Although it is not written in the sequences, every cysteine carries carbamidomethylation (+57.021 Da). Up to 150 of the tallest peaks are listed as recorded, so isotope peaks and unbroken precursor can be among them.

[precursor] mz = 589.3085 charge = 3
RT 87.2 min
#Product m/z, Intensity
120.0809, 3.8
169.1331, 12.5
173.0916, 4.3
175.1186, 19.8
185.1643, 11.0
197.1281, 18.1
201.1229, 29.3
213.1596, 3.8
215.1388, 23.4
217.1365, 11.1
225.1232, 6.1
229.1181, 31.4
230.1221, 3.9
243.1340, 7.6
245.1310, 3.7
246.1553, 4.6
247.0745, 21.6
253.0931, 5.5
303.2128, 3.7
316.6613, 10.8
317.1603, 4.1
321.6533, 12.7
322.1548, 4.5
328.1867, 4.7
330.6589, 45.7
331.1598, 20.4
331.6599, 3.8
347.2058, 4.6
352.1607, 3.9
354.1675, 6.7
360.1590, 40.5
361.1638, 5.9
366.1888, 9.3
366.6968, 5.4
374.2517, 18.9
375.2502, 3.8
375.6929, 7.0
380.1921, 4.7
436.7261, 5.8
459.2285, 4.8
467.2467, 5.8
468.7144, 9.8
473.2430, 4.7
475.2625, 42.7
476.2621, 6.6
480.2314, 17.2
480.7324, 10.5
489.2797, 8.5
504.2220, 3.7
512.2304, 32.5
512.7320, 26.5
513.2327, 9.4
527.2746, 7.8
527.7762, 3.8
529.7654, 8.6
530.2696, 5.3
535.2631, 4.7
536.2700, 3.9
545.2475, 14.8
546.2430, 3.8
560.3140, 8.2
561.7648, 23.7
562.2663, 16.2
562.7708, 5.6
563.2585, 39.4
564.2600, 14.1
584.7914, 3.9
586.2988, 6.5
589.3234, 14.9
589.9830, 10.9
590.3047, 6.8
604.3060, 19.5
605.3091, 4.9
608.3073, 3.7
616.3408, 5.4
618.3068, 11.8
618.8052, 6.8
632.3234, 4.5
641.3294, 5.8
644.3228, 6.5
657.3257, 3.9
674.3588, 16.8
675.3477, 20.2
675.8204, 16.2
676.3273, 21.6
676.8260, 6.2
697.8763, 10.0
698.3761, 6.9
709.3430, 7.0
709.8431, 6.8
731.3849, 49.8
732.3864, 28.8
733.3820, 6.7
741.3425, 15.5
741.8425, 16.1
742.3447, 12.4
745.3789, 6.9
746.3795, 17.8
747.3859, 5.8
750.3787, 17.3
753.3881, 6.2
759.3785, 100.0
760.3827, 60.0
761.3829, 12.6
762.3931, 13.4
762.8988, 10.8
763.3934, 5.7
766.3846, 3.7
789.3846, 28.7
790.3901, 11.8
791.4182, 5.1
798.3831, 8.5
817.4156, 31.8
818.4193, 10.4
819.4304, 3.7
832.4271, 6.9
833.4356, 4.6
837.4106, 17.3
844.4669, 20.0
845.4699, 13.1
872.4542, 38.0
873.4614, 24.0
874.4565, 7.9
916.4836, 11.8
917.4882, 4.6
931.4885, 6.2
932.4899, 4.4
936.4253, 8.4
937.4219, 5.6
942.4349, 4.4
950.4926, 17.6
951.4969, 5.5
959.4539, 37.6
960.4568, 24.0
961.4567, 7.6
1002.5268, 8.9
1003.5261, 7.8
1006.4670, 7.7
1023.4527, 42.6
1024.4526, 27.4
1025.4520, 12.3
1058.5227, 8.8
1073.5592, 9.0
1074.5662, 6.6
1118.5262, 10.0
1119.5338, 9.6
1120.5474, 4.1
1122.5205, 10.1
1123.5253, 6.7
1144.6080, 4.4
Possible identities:
- ELELLDHVAAAEGATAR (prob. 99%)
PTMs: none
Molecular formula: C75H124N22O27
Calculated monoisotopic mass: 1764.9006 Da
Precursor error: +1.7 ppm
Intensity explained: 21%
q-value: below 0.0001
Protein: Conserved protein (Rv3013, O53260)
Residues: 88-104
Neutral mass: 1764.904 Da
Order not shown by the fragments: E1-L2, G13-A14
Assigned peaks:
- y1, 175.12
- a2, 215.14
- b2-H2O, 225.12
- b2, 243.13
- y2, 246.16
- y3, 347.21
- int(DHV), 352.16
- b3-H2O, 354.17
- b4-H2O, 467.25
- y5, 475.26
- y5+i, 476.26
- y11^2, 527.27
- y11^2+i, 527.78
- y12^2, 584.79
- y6-H2O, 586.30
- y6, 604.31
- y6+i, 605.31
- y13-H2O^2, 632.32
- y13^2, 641.33
- y7-H2O, 657.33
- y7, 675.35
- y14^2, 697.88
- y14^2+i, 698.38
- y8, 746.38
- y8+i, 747.39
- y15-H2O^2, 753.39
- y15^2, 762.39
- y15^2+i, 762.90
- y9, 817.42
- y9+i, 818.42
- b7-H2O, 832.43
- b7-H2O+i, 833.44
- y10, 916.48
- y10+i, 917.49
- b8-H2O, 931.49
- b8-H2O+i, 932.49
- b9-H2O, 1002.53
- b9-H2O+i, 1003.53
- b10-H2O, 1073.56
- b10-H2O+i, 1074.57
- b11-H2O, 1144.61
Probably co-isolated: FRDGSPVIMDLVSM(ox)DNADAKR (4+), giving y2 303.21, y3 374.25, y4 489.28, y5 560.31, b5 563.26, y6 674.36, b7 759.38, y7 789.38, y8 936.43, y9 1023.45, b10 1118.53, y10 1122.52

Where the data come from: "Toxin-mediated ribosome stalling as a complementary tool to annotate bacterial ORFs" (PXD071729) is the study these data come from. The biological material was derived from Mycobacterium tuberculosis H37Rv. Digestion enzyme: trypsin. Run on Orbitrap Eclipse.